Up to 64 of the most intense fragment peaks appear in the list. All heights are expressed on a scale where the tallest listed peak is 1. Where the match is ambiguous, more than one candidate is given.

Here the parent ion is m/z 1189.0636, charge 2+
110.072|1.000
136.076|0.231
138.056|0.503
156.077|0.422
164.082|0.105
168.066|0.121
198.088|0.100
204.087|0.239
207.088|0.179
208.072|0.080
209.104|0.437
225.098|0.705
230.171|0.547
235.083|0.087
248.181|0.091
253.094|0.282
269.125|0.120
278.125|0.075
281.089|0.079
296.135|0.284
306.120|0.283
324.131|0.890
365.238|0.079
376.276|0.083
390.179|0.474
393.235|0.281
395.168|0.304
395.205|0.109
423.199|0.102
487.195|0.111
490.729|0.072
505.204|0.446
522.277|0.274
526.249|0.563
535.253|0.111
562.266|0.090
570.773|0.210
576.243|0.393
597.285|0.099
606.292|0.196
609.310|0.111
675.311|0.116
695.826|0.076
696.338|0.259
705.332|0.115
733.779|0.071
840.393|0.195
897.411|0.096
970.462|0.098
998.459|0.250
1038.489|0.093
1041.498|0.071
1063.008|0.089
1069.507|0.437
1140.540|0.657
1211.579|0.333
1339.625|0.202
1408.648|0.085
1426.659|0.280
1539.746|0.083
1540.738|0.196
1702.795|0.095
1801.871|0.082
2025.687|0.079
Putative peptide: (tmt)-YESSGSGTAAAQSLYVAN(deam)HAY
Confidence in the match: 99%
PTMs: a TMT 6/10/11-plex tag on the N-terminus and deamidation on N18
Theoretical neutral mass: 2376.1073 Da
Explained intensity: 68%
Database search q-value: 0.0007
Protein match: Fructose-bisphosphate aldolase (ALDOC, A0A669BD16)
Location: 402-422
Precursor neutral mass: 2376.113 Da
Annotation: 110.072: Imm-H, 136.076: Imm-Y, 209.104: int. HA, 225.098: int. N(deam)H-CO, 230.171: whole tag, 253.094: int. N(deam)H, 324.131: int. AN(deam)H, 365.238: a1, 390.179: y3, 393.235: b1, 395.168: int. AN(deam)HA, 423.199: int. VAN(deam)H, 487.195: y4-H2O, 505.204: y4, 522.277: b2, 576.243: y5, 609.310: b3, 675.311: y6, 696.338: b4, 840.393: b6, 897.411: b7, 970.462: a8, 998.459: b8, 1038.489: y9, 1041.498: a9, 1063.008: b19 2+, 1069.507: b9, 1140.540: b10, 1211.579: b11, 1339.625: b12, 1408.648: b13-H2O, 1426.659: b13, 1539.746: b14, 1702.795: b15, 1801.871: b16

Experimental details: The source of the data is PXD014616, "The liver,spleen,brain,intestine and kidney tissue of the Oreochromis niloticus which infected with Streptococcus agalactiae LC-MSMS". Sample species: Oreochromis niloticus niloticus. Sample details: fraction: 5. Protein digestion was performed with trypsin. Setup: Q Exactive, HCD.